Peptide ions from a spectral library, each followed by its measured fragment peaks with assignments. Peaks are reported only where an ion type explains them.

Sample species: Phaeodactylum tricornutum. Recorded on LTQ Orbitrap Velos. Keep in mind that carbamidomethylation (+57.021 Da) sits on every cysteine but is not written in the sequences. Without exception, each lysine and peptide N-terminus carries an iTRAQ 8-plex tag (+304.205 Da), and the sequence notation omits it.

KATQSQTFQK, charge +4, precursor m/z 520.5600
101.070 11 imm(Q)
290.191 9 y2++
305.214 17 cleaved tag
369.259 29 b1++
404.777 36 b2++
446.296 9 b3-H2O++
451.316 100 y1
455.299 17 b3++
553.838 23 b5-H2O++
561.363 14 y2-H2O
562.346 71 y2-NH3
579.374 72 y2
617.869 18 b6-H2O++
626.873 73 b6++
668.392 76 b7-H2O++
677.397 65 b7++
726.441 31 y3
741.923 6 b8-H2O++
742.429 9 b8-H2O++ M+1
750.933 6 b8++
827.489 18 y4
How sure: 99%

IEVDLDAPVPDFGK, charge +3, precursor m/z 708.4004
169.134 23 int(PV-CO)
185.092 15 int(PD-CO)
197.129 8 int(PV)
201.124 4 int(EV-CO)
213.087 31 int(PD)
229.119 6 int(EV)
305.215 4 cleaved tag
344.145 15 int(EVD)
360.156 7 int(PDF)
418.294 19 b1
425.242 3 y5-H2O++
434.246 58 y5++
443.215 3 int(VDLD)
451.316 13 y1
483.778 2 y6++
508.337 27 y2
547.336 23 b2
646.406 19 b3
655.406 42 y3
743.425 2 b4-H2O
761.432 40 b4
770.432 26 y4
849.477 3 y5-H2O
867.485 98 y5
874.516 9 b5
971.525 3 b6-H2O
989.544 67 b6
1032.590 4 a7
1042.569 3 b7-H2O
1060.581 100 b7
1063.605 8 y7
1157.631 9 b8
1228.706 4 a9
1256.704 15 b9
How sure: 99%

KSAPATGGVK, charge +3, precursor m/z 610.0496
369.260 24 b1++
412.770 26 b2++
434.294 35 y1-NH3
439.290 11 b3-H2O++
448.292 100 b3++
451.315 42 y1
467.285 16 y7++
532.337 23 b5++
604.043 20 p-H2O+++
607.403 12 y3
639.883 22 b8++
664.425 24 y4
689.416 15 b9++
765.474 26 y5
895.580 17 b3
933.564 68 y7
1091.630 13 y9
How sure: 99%